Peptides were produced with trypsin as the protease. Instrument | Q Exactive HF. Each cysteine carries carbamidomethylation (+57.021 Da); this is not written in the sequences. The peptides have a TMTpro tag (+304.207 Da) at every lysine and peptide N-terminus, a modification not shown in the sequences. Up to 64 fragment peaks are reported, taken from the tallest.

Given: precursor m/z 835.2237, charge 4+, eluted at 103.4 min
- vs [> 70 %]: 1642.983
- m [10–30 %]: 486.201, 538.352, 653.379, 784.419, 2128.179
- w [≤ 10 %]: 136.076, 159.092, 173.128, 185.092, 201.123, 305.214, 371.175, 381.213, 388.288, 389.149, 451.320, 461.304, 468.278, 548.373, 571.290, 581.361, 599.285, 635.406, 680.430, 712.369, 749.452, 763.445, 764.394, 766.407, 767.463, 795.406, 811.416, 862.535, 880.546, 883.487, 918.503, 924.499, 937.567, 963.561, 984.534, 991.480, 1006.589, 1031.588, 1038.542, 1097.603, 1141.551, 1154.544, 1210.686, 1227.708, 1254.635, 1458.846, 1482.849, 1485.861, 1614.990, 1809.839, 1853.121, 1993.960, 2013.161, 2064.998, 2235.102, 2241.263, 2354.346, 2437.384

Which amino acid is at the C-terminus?
K = lysine.

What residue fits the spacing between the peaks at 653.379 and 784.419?
For a gap of 131.040, the match is methionine (M), with residue mass 131.040.

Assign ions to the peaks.
451.320 is y1, 538.352 is y2, 653.379 is y3, 784.419 is y4, 883.487 is y5, 984.534 is y6, 468.278 is b1, 581.361 is b2, 680.430 is b3, 767.463 is b4, 880.546 is b5, 937.567 is b6, 1097.603 is b7, 1210.686 is b8, 1642.983 is b9, 1853.121 is b11, 2013.161 is b12, 2128.179 is b13, 2241.263 is b14, 2354.346 is b15, 766.407 is y4-H2O, 749.452 is b4-H2O, 862.535 is b5-H2O, 2437.384 is b16-H2O, 1614.990 is a9, 173.128 is internal SL-CO, 201.123 is internal SL, 371.175 is internal PLC, 389.149 is internal LCD, 486.201 is internal PLCD, 599.285 is internal PLCDL, 712.369 is internal PLCDLL, 763.445 is internal GCIK, 136.076 is imm Y, 305.214 is cleaved tag

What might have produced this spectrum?
YLVSLGCIKPLCDLLTVMDSK
Reliability: confident

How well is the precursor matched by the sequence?
The calculated value is m/z 835.2243, and the resulting error is -0.7 ppm.

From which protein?
Importin subunit alpha (Kpna6, Q3KR98), residues 421 to 441.